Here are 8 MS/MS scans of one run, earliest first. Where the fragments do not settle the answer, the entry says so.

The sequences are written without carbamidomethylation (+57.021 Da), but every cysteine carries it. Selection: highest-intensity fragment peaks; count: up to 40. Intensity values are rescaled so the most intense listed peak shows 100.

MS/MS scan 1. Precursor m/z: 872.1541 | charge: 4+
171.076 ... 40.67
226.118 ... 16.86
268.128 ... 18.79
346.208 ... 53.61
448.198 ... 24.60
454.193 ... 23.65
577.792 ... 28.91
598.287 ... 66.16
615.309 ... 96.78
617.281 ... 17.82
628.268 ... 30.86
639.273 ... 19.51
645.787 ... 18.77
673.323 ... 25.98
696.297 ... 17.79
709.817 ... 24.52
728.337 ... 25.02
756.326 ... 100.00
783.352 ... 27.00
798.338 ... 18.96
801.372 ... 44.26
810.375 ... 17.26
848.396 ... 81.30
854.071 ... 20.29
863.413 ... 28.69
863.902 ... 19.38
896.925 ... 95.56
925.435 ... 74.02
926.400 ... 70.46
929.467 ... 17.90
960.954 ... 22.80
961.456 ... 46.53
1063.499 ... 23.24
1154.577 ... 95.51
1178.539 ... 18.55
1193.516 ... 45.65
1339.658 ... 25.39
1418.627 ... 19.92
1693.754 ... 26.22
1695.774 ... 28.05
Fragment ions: 346.21 [y4] | 615.31 [y7 +PGD] | 801.37 [y9 +GE] | 929.47 [y10 +K] | 1154.58 [y13 +PGA] | 577.79 [y13++] | 1339.66 [y15 +GQ] | 848.40 [y19++] | 896.93 [y20++ +P] | 598.29 [y20+++] | 925.44 [y21++ +G] | 960.95 [y22++ +A] | 854.07 [y29+++] | 756.33 [b8] | 926.40 [b10 +P[Oxidation]G] | 1193.52 [b13 +PP[Oxidation]G] | 645.79 [b14++ +P] | 1418.63 [b16 +AG] | 709.82 [b16++] | 783.35 [b17++ +F] | 1693.75 [b19 +AG] | 171.08 [int(P[Oxidation]G)] | 226.12 [int(QP)] | 268.13 [int(P[Oxidation]GP)] | 454.19 [int(PP[Oxidation]GAD)] | 628.27 [int(P[Oxidation]GDRGE)] | 961.46 [y22++ isotope]
Sequences that fit:
- GAP[Oxidation]GDRGEP[Oxidation]GPP[Oxidation]GPAGFAGPP[Oxidation]GADGQPGAKGEPGDAGAK (confidence 30%)

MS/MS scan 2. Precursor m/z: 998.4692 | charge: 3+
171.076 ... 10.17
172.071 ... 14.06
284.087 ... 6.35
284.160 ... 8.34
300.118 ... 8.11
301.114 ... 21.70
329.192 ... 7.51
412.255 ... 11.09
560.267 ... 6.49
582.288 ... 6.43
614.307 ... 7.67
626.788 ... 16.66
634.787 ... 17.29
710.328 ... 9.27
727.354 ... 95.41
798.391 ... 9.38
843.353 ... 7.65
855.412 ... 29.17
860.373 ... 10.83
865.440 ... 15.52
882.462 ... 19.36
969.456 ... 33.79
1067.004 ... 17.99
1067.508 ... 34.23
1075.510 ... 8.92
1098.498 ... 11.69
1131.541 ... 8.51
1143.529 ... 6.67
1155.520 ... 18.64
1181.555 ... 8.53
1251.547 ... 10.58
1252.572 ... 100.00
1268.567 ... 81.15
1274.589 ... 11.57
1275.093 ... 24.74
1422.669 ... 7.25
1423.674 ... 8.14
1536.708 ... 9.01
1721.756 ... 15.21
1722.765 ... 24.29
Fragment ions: no assignments
Sequences that fit: none found

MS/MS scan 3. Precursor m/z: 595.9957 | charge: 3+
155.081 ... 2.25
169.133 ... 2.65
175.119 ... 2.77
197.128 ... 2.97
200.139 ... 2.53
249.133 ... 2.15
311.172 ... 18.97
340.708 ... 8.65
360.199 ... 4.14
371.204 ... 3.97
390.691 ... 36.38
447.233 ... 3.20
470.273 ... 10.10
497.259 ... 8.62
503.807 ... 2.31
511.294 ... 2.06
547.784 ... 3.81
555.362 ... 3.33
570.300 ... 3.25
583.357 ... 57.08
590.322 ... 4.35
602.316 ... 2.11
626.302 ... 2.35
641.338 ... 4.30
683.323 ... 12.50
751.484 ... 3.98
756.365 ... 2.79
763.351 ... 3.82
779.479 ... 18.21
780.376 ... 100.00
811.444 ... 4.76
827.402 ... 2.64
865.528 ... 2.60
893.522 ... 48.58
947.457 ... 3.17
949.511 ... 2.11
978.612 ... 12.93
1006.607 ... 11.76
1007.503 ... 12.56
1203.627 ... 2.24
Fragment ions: 175.12 [y1 +R] | 360.20 [y3 +GQ] | 497.26 [y4 +H] | 249.13 [y4++] | 626.30 [y5 +E] | 683.32 [y6 +G] | 780.38 [y7 +P] | 390.69 [y7++] | 447.23 [y8++ +L] | 1007.50 [y9 +N] | 1203.63 [y11 +PV] | 602.32 [y11++] | 371.20 [b3 +RVD] | 470.27 [b4 +V] | 583.36 [b5 +I] | 340.71 [b6++ +P] | 779.48 [b7 +V] | 893.52 [b8 +N] | 1006.61 [b9 +L] | 503.81 [b9++] | 763.35 [y7-NH3] | 555.36 [a5] | 751.48 [a7] | 865.53 [a8] | 978.61 [a9] | 590.32 [parent-NH3+++] | 155.08 [int(PG)] | 169.13 [int(PV-CO)] | 197.13 [int(PV)] | 311.17 [int(PVN)]
Sequences that fit:
- RVDVIPVNLPGEHGQR (confidence 99%)
Source protein: Fibronectin (FN1, P02751)
Termini: one end was not made by the enzyme

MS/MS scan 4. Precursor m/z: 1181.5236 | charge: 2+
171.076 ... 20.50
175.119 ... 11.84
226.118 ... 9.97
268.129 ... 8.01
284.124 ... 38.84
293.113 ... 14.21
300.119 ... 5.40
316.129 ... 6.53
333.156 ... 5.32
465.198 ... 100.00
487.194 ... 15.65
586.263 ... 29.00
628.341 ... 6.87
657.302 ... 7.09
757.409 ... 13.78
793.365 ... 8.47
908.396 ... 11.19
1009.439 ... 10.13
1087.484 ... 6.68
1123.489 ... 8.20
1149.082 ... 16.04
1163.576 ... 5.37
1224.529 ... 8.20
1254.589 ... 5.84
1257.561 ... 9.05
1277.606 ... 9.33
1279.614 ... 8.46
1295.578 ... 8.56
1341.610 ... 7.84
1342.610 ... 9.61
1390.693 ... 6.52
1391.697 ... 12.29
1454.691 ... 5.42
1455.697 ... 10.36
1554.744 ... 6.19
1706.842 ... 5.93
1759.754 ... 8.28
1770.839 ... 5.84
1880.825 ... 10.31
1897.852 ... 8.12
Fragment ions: 465.20 [y4] | 1257.56 [y11] | 1759.75 [y16] | 333.16 [b3 +QGF] | 1897.85 [b18] | 293.11 [y2-H2O] | 316.13 [b3-NH3] | 487.19 [b5-NH3] | 586.26 [b6-NH3] | 657.30 [b7-NH3] | 1087.48 [b11-H2O] | 1880.83 [b18-NH3] | 284.12 [int(PGE)]
Sequences that fit:
- QGFGNVATNTDGKNYCGLPGEY (confidence 60%)

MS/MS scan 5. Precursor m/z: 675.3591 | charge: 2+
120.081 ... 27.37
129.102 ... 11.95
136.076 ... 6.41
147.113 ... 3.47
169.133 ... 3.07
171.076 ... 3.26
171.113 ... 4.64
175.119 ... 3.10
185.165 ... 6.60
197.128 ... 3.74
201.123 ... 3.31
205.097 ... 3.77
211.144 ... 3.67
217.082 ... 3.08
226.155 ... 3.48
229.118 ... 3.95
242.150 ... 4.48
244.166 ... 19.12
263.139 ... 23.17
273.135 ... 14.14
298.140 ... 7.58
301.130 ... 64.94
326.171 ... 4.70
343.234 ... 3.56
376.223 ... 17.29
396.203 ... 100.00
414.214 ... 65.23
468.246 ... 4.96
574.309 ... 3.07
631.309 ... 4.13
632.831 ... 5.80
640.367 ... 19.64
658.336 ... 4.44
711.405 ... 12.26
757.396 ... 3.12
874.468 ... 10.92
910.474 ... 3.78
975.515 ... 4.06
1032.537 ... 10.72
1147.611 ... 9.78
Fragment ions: 147.11 [y1 +K] | 244.17 [y2 +P] | 343.23 [y3 +V] | 640.37 [y6 +PAE] | 711.41 [y7 +A] | 874.47 [y8 +Y] | 975.52 [y9 +T] | 1032.54 [y10 +G] | 171.11 [b2 +LG] | 129.10 [y1-H2O] | 226.16 [y2-H2O] | 298.14 [int(PAE)] | 326.17 [int(EVP)] | 120.08 [immonium F] | 136.08 [immonium Y]
Sequences that fit:
- LGFGTYAPAEVPK (confidence 99%)
Termini: one end was not made by the enzyme

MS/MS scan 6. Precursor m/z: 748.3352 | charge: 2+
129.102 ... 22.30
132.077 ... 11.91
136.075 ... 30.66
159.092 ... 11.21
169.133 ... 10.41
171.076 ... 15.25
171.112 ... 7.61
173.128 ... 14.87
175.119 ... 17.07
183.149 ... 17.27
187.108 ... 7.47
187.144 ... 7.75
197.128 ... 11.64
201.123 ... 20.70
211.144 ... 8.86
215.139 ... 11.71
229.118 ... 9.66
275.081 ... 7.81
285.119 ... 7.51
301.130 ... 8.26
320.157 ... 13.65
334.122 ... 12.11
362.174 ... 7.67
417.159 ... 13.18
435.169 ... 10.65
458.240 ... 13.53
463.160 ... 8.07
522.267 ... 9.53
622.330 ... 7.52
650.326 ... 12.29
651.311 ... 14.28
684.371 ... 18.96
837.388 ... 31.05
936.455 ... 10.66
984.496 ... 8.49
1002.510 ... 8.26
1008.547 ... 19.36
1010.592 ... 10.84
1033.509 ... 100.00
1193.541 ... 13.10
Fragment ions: 175.12 [y1 +R] | 522.27 [y4 +EAF] | 651.31 [y5 +E] | 837.39 [y6 +W] | 936.46 [y7 +V] | 1033.51 [y8 +P] | 1193.54 [y9 +C] | 463.16 [b4] | 171.08 [b2-H2O] | 285.12 [b3-H2O] | 159.09 [immonium W]
Sequences that fit:
- STNCPVWEEAFR (confidence 99%)
Source protein: Extended synaptotagmin-1 (ESYT1, Q9BSJ8)
Termini: one end was not made by the enzyme

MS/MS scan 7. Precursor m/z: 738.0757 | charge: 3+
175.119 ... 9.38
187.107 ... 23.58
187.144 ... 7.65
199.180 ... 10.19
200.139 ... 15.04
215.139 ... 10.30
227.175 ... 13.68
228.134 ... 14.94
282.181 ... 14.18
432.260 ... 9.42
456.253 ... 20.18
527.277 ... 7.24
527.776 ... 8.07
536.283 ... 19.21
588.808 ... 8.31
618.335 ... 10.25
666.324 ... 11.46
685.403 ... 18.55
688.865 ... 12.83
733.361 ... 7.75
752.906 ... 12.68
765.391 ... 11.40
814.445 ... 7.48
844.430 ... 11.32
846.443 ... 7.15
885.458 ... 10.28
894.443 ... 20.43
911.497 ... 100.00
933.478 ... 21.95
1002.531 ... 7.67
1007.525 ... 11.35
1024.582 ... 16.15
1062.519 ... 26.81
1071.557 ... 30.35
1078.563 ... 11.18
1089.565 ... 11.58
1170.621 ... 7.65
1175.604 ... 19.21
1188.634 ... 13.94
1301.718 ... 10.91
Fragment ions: 432.26 [y3 +WVK] | 685.40 [y6 +GPV] | 814.45 [y7 +E] | 911.50 [y8 +P] | 456.25 [y8++] | 1024.58 [y9 +L] | 228.13 [b2 +NL] | 1002.53 [b10] | 1089.57 [b11 +S] | 1188.63 [b12 +V] | 1301.72 [b13 +L] | 885.46 [b9-H2O] | 1071.56 [b11-H2O] | 536.28 [b11-H2O++] | 1170.62 [b12-H2O] | 200.14 [a2] | 187.11 [int(SV)] | 666.32 [int(PEGPVW)]
Sequences that fit:
- NLSVHGPPTVSVLPEGPVWVK (confidence 90%)
Source protein: Basement membrane-specific heparan sulfate proteoglycan core protein (HSPG2, P98160)
Termini: one end was not made by the enzyme

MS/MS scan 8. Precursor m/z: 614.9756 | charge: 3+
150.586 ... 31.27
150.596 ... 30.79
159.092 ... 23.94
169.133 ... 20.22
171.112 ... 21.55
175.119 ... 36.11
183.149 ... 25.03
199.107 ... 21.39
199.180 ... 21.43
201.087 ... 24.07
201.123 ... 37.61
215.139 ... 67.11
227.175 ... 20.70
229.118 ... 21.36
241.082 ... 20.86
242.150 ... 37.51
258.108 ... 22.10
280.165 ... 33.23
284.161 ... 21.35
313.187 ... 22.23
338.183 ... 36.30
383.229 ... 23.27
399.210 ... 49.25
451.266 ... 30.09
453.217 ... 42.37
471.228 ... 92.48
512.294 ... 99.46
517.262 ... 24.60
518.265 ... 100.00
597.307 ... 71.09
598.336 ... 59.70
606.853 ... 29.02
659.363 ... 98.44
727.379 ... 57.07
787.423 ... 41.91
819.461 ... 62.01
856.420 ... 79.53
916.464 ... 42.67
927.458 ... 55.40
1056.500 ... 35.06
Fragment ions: 175.12 [y1 +R] | 338.18 [y2 +Y] | 451.27 [y3 +L] | 598.34 [y4 +F] | 727.38 [y5 +E] | 856.42 [y6 +E] | 927.46 [y7 +A] | 1056.50 [y8 +E] | 399.21 [b3 +RQN] | 512.29 [b4 +L] | 659.36 [b5 +F] | 787.42 [b6 +Q] | 916.46 [b7 +E] | 201.09 [int(EA)] | 258.11 [int(QE)] | 518.27 [int(LFQE)]
Sequences that fit:
- RQNLFQEAEEFLYR (confidence 99%)
Source protein: Proteasome activator complex subunit 2 (PSME2, Q9UL46)
Termini: one end was not made by the enzyme

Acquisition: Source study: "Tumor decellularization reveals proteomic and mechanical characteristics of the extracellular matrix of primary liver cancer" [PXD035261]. The sample analysed here came from Homo sapiens. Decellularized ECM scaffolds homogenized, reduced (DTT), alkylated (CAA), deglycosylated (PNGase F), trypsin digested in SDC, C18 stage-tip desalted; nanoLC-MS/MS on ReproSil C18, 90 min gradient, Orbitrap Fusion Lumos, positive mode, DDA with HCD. The digesting enzyme was trypsin. Instrument used: Orbitrap Fusion Lumos. Fragmentation used: HCD.